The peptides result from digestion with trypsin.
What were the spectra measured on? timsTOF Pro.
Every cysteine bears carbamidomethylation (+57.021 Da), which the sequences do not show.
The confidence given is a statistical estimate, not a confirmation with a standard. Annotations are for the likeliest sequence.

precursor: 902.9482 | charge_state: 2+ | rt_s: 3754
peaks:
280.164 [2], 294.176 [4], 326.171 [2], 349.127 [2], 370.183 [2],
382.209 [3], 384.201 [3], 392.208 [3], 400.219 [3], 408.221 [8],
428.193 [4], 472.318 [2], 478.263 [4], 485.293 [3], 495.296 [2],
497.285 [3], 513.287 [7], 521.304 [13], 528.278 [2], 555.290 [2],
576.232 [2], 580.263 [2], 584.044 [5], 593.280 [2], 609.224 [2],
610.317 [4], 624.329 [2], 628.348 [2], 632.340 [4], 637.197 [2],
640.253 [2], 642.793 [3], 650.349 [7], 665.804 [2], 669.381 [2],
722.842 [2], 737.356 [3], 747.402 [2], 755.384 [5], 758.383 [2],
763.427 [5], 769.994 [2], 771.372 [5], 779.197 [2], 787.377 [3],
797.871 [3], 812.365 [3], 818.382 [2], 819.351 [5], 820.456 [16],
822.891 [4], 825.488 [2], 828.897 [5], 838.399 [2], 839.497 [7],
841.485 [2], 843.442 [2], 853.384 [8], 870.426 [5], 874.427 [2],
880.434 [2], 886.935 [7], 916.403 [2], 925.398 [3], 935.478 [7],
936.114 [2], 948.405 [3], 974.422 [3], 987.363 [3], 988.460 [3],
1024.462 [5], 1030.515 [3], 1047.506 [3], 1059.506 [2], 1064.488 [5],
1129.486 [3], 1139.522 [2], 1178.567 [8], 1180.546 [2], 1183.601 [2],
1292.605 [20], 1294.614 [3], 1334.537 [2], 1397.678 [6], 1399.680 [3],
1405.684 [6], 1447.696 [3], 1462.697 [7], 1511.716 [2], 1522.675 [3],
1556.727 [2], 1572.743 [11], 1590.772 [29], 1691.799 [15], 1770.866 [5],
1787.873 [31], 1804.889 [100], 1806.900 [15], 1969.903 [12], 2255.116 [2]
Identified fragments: y2 294.176; b3-17 326.171; b4-18 382.209; b4 400.219; y3 408.221; b5-18 495.296; y4 521.304; b6-17 610.317; y5-18 632.340; y5 650.349; y13-18^2+ 722.842; y6 763.427; y14-17^2+ 787.377; y7 820.456; b8-17 853.384; b8 870.426; y8 935.478; b10-18 1024.462; y9-17 1047.506; y10 1178.567; y11 1292.605; b13 1397.678; y12 1405.684; y13 1462.697; b14 1511.716; y14-18 1572.743; y14 1590.772; y15 1691.799; prec 1804.889
Top hit: ITQGLNNEDGLELNFK (0.99)
Mods: none | Calculated monoisotopic mass: 1803.9003 Da | Error: -10.2 ppm | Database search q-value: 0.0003 | Order taken from the database: N7-E8, F15-K16